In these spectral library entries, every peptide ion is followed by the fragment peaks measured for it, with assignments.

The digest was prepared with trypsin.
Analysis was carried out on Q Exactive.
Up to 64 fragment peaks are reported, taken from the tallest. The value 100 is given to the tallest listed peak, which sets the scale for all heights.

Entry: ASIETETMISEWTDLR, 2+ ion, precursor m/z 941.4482
* 100.0368:5
* 105.8532:5
* 106.1174:6
* 113.7005:6
* 120.0803:6
* 130.0862:5
* 142.8291:5
* 145.4831:5
* 159.0915:11 <immonium W>
* 173.1281:23 <int SI-CO>
* 175.1184:33 <y1>
* 179.6538:5
* 201.1223:33 <int SI>
* 213.0872:9 <int ET-H2O>
* 231.0964:10 <int ET>
* 243.1329:8 <int IE>
* 254.1480:33 <b3-H2O>
* 288.2030:100 <y2>
* 373.2072:11
* 442.3179:23
* 442.3766:9
* 504.2766:6 <y4>
* 690.3551:8 <y5>
* 744.4635:7
* 819.3958:11 <y6>
* 906.4248:65 <y7>
* 974.5046:9
* 1019.5060:61 <y8>
* 1150.5581:12 <y9>
* 1154.6448:20
* 1186.0444:8
* 1251.5942:30 <y10>
* 1380.6548:12 <y11>
* 1481.6830:29 <y12>
P(correct): 0.99

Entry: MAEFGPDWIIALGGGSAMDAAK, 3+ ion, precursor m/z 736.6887
* 104.0530:12 <immonium M>
* 112.0507:8
* 120.0811:53 <immonium F>
* 129.1028:77 <y1-H2O>
* 130.0658:15
* 130.0865:13 <y1-NH3>
* 136.0761:15
* 141.1024:21
* 143.1183:24
* 147.1130:19 <y1>
* 157.0974:53
* 157.1343:9
* 159.0920:33 <immonium W>
* 169.0973:41
* 171.1127:6
* 175.0897:5 <a2>
* 181.0979:5
* 203.0854:19 <b2>
* 213.0868:5
* 214.1187:76
* 218.1506:5 <y2>
* 225.1592:5
* 235.1081:7
* 270.1088:6 <int GPD>
* 278.1497:5
* 282.1813:6
* 289.1864:8 <y3>
* 296.1619:7
* 298.1775:6
* 299.2076:27
* 322.1585:5
* 332.1599:28
* 332.1943:16
* 371.2394:6
* 404.2139:6 <y4>
* 443.2263:10
* 460.2533:8
* 490.2461:6
* 518.2457:7
* 535.2525:7 <y5>
* 542.2946:9
* 548.8074:8
* 558.3169:6
* 573.3346:25
* 575.2656:5
* 655.3856:7
* 666.3044:5
* 720.4008:34
* 748.2993:5 <b7>
* 752.3373:5
* 807.3629:21 <y9>
* 809.3654:5
* 819.4749:11
* 844.4385:6
* 864.3836:69 <y10>
* 902.5067:6
* 920.5177:12
* 934.3685:23 <b8>
* 1017.5814:35
* 1018.5724:17
* 1047.4703:14 <b9>
* 1114.6304:100
* 1161.6045:7 <y13>
* 1735.3645:7
P(correct): 0.99

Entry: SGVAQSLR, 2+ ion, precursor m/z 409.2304
* 101.0710:10 <immonium Q>
* 112.1757:2
* 113.0711:1
* 116.0708:1
* 129.1024:21 <int GV-CO>
* 130.0868:9
* 136.0758:43
* 143.1180:6 <int VA-CO>
* 145.0610:8 <b2>
* 145.0974:5
* 147.1129:15
* 149.0235:1
* 157.0976:3 <int GV>
* 171.1129:2 <int VA>
* 173.0917:2
* 173.1282:5 <int SL-CO>
* 175.1194:22 <y1>
* 183.0771:2
* 187.1445:6
* 192.1022:4
* 199.1081:5
* 201.1241:7 <int SL>
* 216.1351:2 <a3>
* 219.1130:2
* 233.1250:9
* 237.1234:45
* 240.1344:3
* 243.1463:1 <y4-H2O++>
* 244.1296:10 <b3>
* 249.1605:15
* 258.1452:15
* 262.1516:6
* 265.1181:6
* 269.1245:2 <int AQS-H2O>
* 270.1075:2
* 271.1767:3 <y2-NH3>
* 276.1557:8
* 287.1360:3 <int AQS>
* 288.1198:2
* 288.2028:3 <y2>
* 293.1126:4
* 311.2192:2
* 315.1772:8
* 347.1749:2
* 358.2104:7 <y3-NH3>
* 375.2354:17 <y3>
* 399.1987:8
* 439.2179:12
* 485.2827:2 <y4-H2O>
* 486.2676:5 <y4-NH3>
* 503.2946:28 <y4>
* 539.2944:1
* 541.2596:1
* 552.3018:7
* 553.3042:11
* 556.3239:2 <y5-H2O>
* 557.3053:3 <y5-NH3>
* 574.3312:100 <y5>
* 605.3131:2
* 608.5734:1
* 641.0261:1
* 673.3998:11 <y6>
* 730.4139:7
* 731.4264:2
P(correct): 0.99

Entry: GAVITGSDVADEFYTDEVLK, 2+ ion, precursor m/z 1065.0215
* 147.1123:6 <y1>
* 183.1132:19
* 185.1655:6
* 200.1397:4 <a3>
* 215.1393:13 <int IT>
* 228.1346:82 <b3>
* 230.1137:9
* 245.0767:7 <int DE>
* 260.1971:13 <y2>
* 269.1251:5
* 296.1973:4 <int VIT-H2O>
* 297.1195:4
* 301.1878:6
* 313.2238:8 <a4>
* 314.2082:4 <int VIT>
* 315.1307:5
* 329.1824:17
* 341.2190:10 <b4>
* 343.1257:5
* 344.1458:4 <int DEV>
* 346.1255:5 <int TDE>
* 359.2662:6 <y3>
* 361.1354:14 <int TGSD>
* 368.1943:5
* 386.2041:6
* 390.9568:4
* 392.1463:4 <int DEF>
* 424.2562:4 <b5-H2O>
* 428.2154:4
* 432.2100:5
* 442.1949:5
* 442.2660:13 <b5>
* 445.1945:5 <int TDEV>
* 460.2048:8
* 470.2981:5 <y4-H2O>
* 474.2194:5
* 488.3091:17 <y4>
* 509.1889:4 <int YTDE>
* 527.2150:4 <int FYTD>
* 603.3342:15 <y5>
* 626.2455:4
* 638.2478:4
* 656.2562:8
* 701.3459:6 <b8>
* 704.3833:37 <y6>
* 757.3033:5
* 867.4481:33 <y7>
* 971.3661:10
* 1014.5171:28 <y8>
* 1070.4275:4
* 1125.5504:8 <y9-H2O>
* 1143.5587:38 <y9>
* 1258.5869:60 <y10>
* 1329.6230:100 <y11>
* 1428.6982:32 <y12>
* 1543.7200:23 <y13>
* 1545.7123:6
* 1563.7145:4
* 1563.9517:11
* 1630.7510:17 <y14>
* 1687.7764:65 <y15>
* 1689.7643:13
* 1771.7883:6 <y16-NH3>
* 1788.8201:69 <y16>
P(correct): 0.99

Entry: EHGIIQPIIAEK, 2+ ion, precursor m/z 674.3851
* 101.0706:37 <immonium Q>
* 102.0551:9 <a1>
* 110.0714:86 <immonium H>
* 115.0861:12
* 120.0803:22
* 129.1020:100 <y1-H2O>
* 130.0855:24 <y1-NH3>
* 136.0754:43
* 141.1012:10
* 147.1126:45 <y1>
* 149.2745:10
* 166.0609:12
* 171.1118:12 <int GI>
* 175.1182:16
* 176.0818:19
* 183.1130:11
* 183.1488:55 <int PI-CO>
* 201.1226:48
* 211.1430:49 <int PI>
* 221.1030:48
* 228.1343:14
* 239.1136:13 <a2>
* 242.1490:17 <int IQ>
* 244.2656:11
* 249.0975:91 <b2-H2O>
* 250.0802:17
* 258.1434:19 <y2-H2O>
* 267.1086:100 <b2>
* 276.1540:18 <y2>
* 284.1959:11 <int GII>
* 294.1476:10
* 306.1181:39 <b3-H2O>
* 324.1291:69 <b3>
* 335.1699:11
* 347.1913:50 <y3>
* 391.2078:43
* 419.2032:27 <b4-H2O>
* 437.2158:24 <b4>
* 442.3989:27
* 460.2724:16 <y4>
* 652.3967:13 <y6-H2O>
* 670.4106:62 <y6>
* 678.3596:26 <b6>
* 957.0486:15
* 1008.6722:22
* 1160.7715:22
P(correct): 0.99